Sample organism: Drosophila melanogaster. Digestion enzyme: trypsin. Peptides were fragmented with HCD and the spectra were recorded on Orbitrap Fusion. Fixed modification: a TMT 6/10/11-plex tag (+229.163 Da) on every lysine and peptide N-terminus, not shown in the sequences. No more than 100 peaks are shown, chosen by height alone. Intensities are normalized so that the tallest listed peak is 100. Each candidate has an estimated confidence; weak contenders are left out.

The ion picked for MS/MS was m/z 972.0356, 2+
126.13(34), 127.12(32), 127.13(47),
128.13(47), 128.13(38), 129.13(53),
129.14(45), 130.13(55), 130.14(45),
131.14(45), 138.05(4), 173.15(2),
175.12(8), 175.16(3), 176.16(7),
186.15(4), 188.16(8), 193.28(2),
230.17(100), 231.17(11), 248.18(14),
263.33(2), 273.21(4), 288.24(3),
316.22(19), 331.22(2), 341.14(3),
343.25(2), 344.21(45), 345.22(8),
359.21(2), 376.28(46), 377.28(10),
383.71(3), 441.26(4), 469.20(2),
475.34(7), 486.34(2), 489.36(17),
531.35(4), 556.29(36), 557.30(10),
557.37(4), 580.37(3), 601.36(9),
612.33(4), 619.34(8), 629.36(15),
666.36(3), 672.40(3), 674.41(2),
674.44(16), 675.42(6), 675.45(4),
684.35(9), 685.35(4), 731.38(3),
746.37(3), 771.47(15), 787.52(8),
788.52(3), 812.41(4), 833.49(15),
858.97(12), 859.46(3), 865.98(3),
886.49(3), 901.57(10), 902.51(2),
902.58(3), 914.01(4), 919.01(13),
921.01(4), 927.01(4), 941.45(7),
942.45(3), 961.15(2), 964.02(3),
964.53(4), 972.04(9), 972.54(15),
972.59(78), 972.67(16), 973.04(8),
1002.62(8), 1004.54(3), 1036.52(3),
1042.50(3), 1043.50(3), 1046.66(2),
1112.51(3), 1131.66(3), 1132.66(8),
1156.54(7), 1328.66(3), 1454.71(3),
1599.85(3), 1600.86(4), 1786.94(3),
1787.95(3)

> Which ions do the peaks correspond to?
y1 +K (376.28); y2 +I (489.36); y4 +GQ (674.44); y5 +L (787.52); y6 +N (901.57); y7 +T (1002.62); y8 +E (1131.66); y12 (1599.85); b1 +N (344.21); b2 +P (441.26); b3 +D (556.29); b4 +Q (684.35); b5 +Q (812.41); b6 +E (941.45); b7 +T (1042.50); b8 +N (1156.54); b11 +LGQ (1454.71); a1 (316.22); precursor^2 (972.04); int. PDQ (341.14); int. PDQQ (469.20); tag ion (230.17); reporter ion (126.13); reporter ion (127.12); reporter ion (127.13); reporter ion (128.13); reporter ion (128.13); reporter ion (129.13); reporter ion (129.14); reporter ion (130.13); reporter ion (130.14); reporter ion (131.14); tag ion iso1 (231.17); b1 iso1 (345.22); y1 iso1 (377.28); b3 iso1 (557.30); y4 iso1 (675.45); b4 iso1 (685.35); y5 iso1 (788.52); y6 iso1 (902.58); b6 iso1 (942.45); precursor^2 iso1 (972.54); precursor^2 iso2 (973.04); b7 iso1 (1043.50); y12 iso1 (1600.86)

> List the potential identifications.
NPDQQETNLGQIK, 99%